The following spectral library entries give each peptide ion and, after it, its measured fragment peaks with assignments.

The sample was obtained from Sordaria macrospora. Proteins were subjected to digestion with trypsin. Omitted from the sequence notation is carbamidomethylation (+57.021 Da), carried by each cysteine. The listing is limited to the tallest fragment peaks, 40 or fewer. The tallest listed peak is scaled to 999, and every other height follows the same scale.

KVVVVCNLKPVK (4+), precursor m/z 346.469
129.102,999 (y1-18)
120.081,728
327.239,604 (b3)
343.234,587 (y3)
426.306,485 (b4)
183.149,483
147.113,376 (y1)
429.746,362 (y7^2)
130.086,337 (y1-17)
698.450,275 (y6)
275.080,274 (internal-CN)
858.487,226 (y7)
388.164,180 (internal-CNL)
133.043,174 (C(cam) immonium)
309.229,149 (b3-18)
117.102,133
110.069,128
668.373,126 (b6-17)
126.479,107
196.617,103
159.113,101
398.311,99 (a4)
310.211,93 (b3-17)
196.596,88
285.135,88
211.144,87 (b2-17)
299.242,87 (a3)
171.148,85
1251.883,82
956.794,82
471.326,80 (y4)
169.133,79
136.075,72
479.292,72
157.133,72
712.389,72
185.164,71
228.169,57 (b2)
210.160,49 (b2-18)
267.146,47
Match probability: 0.99

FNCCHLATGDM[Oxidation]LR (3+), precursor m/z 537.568
779.373,999 (y7)
715.375,935 (y7-64)
983.502,746
708.334,710 (y6)
197.128,698
136.076,610
217.097,595
644.331,593 (y6-64)
121.084,520
884.435,495
607.283,493 (y5)
129.102,490
755.396,426
828.458,425 (y8-64)
1464.622,400
147.113,395
215.139,395
543.290,391 (y5-64)
815.440,373
175.119,362 (y1)
892.450,347 (y8)
371.239,307 (y3-64)
744.408,305
262.117,291 (b2)
458.128,286 (internal-CCH)
928.528,281
245.092,266 (b2-17)
173.128,265
435.240,246 (y3)
493.236,244
966.516,244
201.123,220
298.098,212
130.086,201
1083.561,200
719.235,192 (b5)
120.072,182
186.087,181
692.294,174
675.794,173
Match probability: 0.99

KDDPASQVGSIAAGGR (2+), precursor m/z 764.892
1170.623,999 (y13)
359.156,475 (b3)
688.375,432 (y8)
1002.534,281 (y11)
787.443,281 (y9)
1510.750,163
915.502,155 (y10)
1400.679,153 (y15)
129.102,152
1285.656,127 (y14)
1073.568,102 (y12)
431.237,94 (y5)
585.817,91 (y13^2)
244.130,85 (b2)
841.406,79 (b8)
226.120,76 (b2-18)
890.431,69
341.146,61 (b3-18)
742.338,59 (b7)
289.163,58 (y3)
342.130,55 (b3-17)
360.200,54 (y4)
631.357,51 (y7)
527.248,48 (b5)
544.322,40 (y6)
614.279,37 (b6)
175.120,34 (y1)
483.257,34 (internal-PASQV)
890.945,32
898.452,28
197.250,27
384.189,26 (internal-PASQ)
725.309,25 (b7-17)
169.097,23 (internal-PA)
724.328,23 (b7-18)
256.130,22 (internal-PAS)
756.380,19 (parent-17^2)
1153.595,17 (y13-17)
813.412,17 (a8)
596.260,17
Match probability: 0.99

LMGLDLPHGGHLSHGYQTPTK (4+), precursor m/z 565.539
169.133,999
283.144,712
217.137,495 (a2)
286.139,474 (internal-GLD)
820.422,455
1616.791,319 (y15)
692.362,272
756.424,252
345.212,251 (y3)
803.396,251
794.399,243 (y7)
351.168,215
739.401,172
464.254,171
171.113,169
311.138,160
1018.495,146 (y9)
628.368,144
563.322,138
931.462,131 (y8)
983.480,121
833.424,106
417.182,90 (internal-MGLD)
245.131,88 (b2)
1519.731,83 (y14)
235.119,81
802.408,75
201.123,71
809.401,69
691.841,66 (y13^2)
400.253,66
499.323,64
302.153,60 (b3)
446.257,57 (y4)
401.709,57
439.196,54
292.130,51
229.118,50
301.840,45
189.069,42
Match probability: 0.99